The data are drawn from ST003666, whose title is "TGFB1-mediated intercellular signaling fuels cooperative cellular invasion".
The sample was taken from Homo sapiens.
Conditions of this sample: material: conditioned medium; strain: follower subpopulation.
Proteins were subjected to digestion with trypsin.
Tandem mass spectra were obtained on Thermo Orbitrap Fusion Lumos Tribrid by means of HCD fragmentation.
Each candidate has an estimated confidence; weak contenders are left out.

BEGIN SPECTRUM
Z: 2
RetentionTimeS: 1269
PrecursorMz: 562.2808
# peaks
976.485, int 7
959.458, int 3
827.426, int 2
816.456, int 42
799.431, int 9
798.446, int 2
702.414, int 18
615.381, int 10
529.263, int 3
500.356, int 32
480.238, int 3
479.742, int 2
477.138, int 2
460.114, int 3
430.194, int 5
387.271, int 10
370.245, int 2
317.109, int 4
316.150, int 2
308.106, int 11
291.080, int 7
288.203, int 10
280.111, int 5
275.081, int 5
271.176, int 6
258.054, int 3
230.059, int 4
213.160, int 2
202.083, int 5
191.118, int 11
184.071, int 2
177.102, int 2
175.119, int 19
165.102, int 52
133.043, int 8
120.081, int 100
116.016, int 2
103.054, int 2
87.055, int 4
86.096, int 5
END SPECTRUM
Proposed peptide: FC[+57.0215]NSDLVIR (very likely); or FC[+57.0215]NSDIVIR (long shot)
Explained intensity: 79%
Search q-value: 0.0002
Cleavage: one end was not made by the enzyme
Order not shown by the fragments: none
Peak identities (top candidate): 175.119 (y(1) +R) | 288.203 (y(2) +I) | 387.271 (y(3) +V) | 500.356 (y(4) +L) | 615.381 (y(5) +D) | 702.414 (y(6) +S) | 816.456 (y(7) +N) | 976.485 (y(8) +C[+57.0215]) | 308.106 (b(2) +FC[+57.0215]) | 271.176 (y(2)-NH3) | 370.245 (y(3)-NH3) | 798.446 (y(7)-H2O) | 799.431 (y(7)-NH3) | 959.458 (y(8)-NH3) | 479.742 (y(8)-H2O 2+) | 480.238 (y(8)-NH3 2+) | 280.111 (a(2)) | 184.071 (int NS-H2O) | 202.083 (int NS) | 213.160 (int LV) | 275.081 (int C[+57.0215]N) | 316.150 (int SDL) | 317.109 (int NSD) | 430.194 (int NSDL) | 477.138 (int C[+57.0215]NSD) | 86.096 (Imm-L/I) | 87.055 (Imm-N) | 120.081 (Imm-F) | 133.043 (Imm-C(cam))